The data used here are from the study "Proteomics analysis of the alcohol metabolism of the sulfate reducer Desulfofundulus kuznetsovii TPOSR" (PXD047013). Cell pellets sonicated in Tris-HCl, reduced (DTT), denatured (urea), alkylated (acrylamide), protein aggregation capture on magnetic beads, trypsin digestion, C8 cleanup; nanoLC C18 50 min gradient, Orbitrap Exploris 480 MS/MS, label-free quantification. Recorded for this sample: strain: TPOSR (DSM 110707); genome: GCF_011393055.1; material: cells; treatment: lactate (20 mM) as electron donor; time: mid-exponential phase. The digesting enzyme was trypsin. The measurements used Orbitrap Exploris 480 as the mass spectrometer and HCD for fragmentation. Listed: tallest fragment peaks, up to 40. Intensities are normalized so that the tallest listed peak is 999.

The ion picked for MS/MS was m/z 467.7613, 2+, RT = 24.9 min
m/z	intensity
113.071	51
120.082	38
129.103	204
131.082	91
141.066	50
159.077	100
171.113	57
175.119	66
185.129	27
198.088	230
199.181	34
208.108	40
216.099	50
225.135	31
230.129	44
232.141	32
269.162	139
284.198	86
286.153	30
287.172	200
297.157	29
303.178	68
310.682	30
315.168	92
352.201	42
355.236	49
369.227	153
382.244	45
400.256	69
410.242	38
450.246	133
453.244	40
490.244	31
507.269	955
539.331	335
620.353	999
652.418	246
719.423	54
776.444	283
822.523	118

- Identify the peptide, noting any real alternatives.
  GTGVLGFAGR (confidence 99%)

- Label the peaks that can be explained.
  - y1 +R, 175.119
- y2 +G, 232.141
- y3 +A, 303.178
- y4 +F, 450.246
- y5 +G, 507.269
- y6 +L, 620.353
- y6²⁺, 310.682
- y7 +V, 719.423
- y8 +G, 776.444
- b2 +GT, 159.077
- b3 +G, 216.099
- b4 +V, 315.168
- y3-NH3, 286.153
- y5-NH3, 490.244
- b2-H2O, 141.066
- b3-H2O, 198.088
- b4-H2O, 297.157
- b5-H2O, 410.242
- a2, 131.082
- a4, 287.172
- internal LG, 171.113
- immonium F, 120.082

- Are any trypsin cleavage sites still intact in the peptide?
  Missed sites: 0.